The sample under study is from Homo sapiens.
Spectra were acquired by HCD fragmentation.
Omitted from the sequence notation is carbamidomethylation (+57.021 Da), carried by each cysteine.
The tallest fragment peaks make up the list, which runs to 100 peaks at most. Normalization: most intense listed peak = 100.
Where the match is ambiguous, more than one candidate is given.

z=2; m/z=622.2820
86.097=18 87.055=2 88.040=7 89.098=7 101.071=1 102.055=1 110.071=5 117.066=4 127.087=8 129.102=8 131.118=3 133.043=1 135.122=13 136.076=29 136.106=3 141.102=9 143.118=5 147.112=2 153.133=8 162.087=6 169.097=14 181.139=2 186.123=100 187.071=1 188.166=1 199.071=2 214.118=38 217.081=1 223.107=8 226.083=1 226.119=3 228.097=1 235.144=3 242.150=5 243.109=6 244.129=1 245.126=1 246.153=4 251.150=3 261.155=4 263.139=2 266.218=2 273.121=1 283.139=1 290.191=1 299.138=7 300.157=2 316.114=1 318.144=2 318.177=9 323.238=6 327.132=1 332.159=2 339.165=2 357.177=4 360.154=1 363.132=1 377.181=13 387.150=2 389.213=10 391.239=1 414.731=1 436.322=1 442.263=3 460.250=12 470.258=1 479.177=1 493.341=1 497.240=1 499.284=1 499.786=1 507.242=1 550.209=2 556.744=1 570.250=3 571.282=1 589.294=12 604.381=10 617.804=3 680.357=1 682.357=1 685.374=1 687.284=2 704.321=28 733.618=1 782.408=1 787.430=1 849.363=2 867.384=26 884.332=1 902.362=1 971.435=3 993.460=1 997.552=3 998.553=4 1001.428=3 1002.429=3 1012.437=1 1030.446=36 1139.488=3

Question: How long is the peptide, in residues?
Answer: The peptide is 11 residues long.

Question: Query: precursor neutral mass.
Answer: Take the m/z, subtract 1.00728, multiply what remains by 2, and you get 1242.549 Da.

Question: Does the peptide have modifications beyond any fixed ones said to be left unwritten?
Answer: Yes, it carries deamidation on N5.

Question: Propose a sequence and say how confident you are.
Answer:
  NVYYN[Deamidated]EAAGNK: 0.99

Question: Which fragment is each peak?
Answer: 87.06 is a1 | 102.06 is immonium E | 129.10 is y1-H2O | 136.08 is immonium Y | 147.11 is y1 | 186.12 is a2 | 214.12 is b2 | 235.14 is int. VY-CO | 243.11 is int. AGN | 244.13 is y2-NH3 | 261.16 is y2 | 263.14 is int. VY | 299.14 is int. YY-CO | 316.11 is int. N[Deamidated]EA | 318.18 is y3 | 327.13 is int. YY | 360.15 is b3-NH3 | 377.18 is b3 | 387.15 is int. N[Deamidated]EAA | 389.21 is y4 | 460.25 is y5 | 479.18 is int. YN[Deamidated]EA | 556.74 is y10-NH3++ | 571.28 is y6-H2O | 589.29 is y6 | 704.32 is y7 | 867.38 is y8 | 1012.44 is y9-H2O | 1030.45 is y9